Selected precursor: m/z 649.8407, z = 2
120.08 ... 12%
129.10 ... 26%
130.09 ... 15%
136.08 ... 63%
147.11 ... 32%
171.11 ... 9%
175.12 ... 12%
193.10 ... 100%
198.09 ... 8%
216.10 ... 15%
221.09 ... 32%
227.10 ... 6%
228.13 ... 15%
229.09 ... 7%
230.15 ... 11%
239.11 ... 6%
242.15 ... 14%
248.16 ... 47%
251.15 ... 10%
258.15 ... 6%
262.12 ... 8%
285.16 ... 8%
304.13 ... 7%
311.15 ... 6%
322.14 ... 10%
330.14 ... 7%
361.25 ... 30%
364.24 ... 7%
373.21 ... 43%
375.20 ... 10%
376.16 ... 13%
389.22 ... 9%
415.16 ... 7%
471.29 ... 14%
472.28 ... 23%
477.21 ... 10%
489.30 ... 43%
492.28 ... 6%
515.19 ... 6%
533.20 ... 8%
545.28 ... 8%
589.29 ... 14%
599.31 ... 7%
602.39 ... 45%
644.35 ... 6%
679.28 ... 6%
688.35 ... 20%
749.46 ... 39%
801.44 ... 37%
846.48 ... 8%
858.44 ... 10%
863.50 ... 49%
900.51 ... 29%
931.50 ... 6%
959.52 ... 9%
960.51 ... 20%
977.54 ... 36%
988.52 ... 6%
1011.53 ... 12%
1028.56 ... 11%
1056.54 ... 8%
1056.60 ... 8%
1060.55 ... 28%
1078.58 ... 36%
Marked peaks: 120.08 = imm. F; 129.10 = y1-H2O; 130.09 = y1-NH3; 136.08 = imm. Y; 147.11 = y1; 193.10 = a2; 198.09 = TN-H2O internal; 216.10 = TN internal; 221.09 = b2; 229.09 = NN internal; 230.15 = y2-H2O; 242.15 = IQ internal; 248.16 = y2; 262.12 = NF internal; 304.13 = b3-H2O; 322.14 = b3; 330.14 = TNN internal; 361.25 = y3; 375.20 = NFI internal; 376.16 = NNF internal; 389.22 = FIQ internal; 471.29 = y4-H2O; 472.28 = y4-NH3; 477.21 = TNNF internal; 489.30 = y4; 533.20 = b5-NH3; 602.39 = y5; 679.28 = b6-H2O; 749.46 = y6; 846.48 = y7-NH3; 863.50 = y7; 960.51 = y8-NH3; 977.54 = y8
Leading candidate: GYTNNFIQLTK (high, 99%)
Elemental formula: C59H91N15O18 | Theoretical neutral mass: 1297.6667 Da | Cleavages seen: 9 of 10 | Protein: Phosphodiesterase (g.20970, A0A1B6F756) | Order not shown by the fragments: G1-Y2

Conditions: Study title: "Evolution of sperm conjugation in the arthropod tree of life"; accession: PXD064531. Sample conditions: organism: Cuerna striata; material: spermatostyles (pooled from several males); extract: SDS-PAGE gel slice, in-gel tryptic digest; fraction: gel slice 2. Digestion was done with trypsin. The spectra were recorded on Orbitrap Fusion Lumos.